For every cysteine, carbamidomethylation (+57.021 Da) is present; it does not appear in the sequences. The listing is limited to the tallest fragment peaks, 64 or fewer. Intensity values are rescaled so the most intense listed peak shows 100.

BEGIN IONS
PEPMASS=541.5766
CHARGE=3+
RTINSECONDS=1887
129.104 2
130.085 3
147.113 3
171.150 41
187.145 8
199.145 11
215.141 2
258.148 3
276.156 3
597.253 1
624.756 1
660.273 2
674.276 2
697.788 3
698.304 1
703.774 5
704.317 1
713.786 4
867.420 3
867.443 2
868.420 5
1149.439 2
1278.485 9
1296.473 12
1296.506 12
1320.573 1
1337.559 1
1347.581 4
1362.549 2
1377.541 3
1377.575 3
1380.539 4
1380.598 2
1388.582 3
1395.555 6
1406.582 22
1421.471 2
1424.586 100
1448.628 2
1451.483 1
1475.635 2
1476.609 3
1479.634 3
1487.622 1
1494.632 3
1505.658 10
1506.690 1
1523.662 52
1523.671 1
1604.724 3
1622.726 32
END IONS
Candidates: unassigned

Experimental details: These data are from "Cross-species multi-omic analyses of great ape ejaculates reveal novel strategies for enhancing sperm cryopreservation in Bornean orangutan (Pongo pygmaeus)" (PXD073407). Species in the dataset: Pan troglodytes and Pongo pygmaeus. Experimental condition: material: seminal plasma. Proteolysis was carried out with trypsin. The mass spectrometer used for acquisition was Orbitrap Fusion.